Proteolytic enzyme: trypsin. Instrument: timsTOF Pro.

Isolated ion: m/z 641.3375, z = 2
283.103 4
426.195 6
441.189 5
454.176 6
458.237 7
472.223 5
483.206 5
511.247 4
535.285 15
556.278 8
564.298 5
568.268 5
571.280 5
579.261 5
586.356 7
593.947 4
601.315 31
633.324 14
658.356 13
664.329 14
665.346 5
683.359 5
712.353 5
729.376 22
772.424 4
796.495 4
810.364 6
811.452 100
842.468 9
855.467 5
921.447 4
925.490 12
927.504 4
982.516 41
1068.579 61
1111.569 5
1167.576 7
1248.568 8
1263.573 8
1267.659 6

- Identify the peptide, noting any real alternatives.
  {"GIEGNPLPEDIK": 0.99}

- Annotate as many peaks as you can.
  811.452,y7
982.516,y9
601.315,y5
664.329,b7-NH3
925.490,y8
556.278,y10^2
665.346,int. PLPEDI
568.268,b6
1111.569,y10

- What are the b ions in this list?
  b6.

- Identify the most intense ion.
  The signal at m/z 811.452 is annotated y7: the last 7 residues (PLPEDIK), charge 1+.

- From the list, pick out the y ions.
  y5, y7, y8, y9 and y10.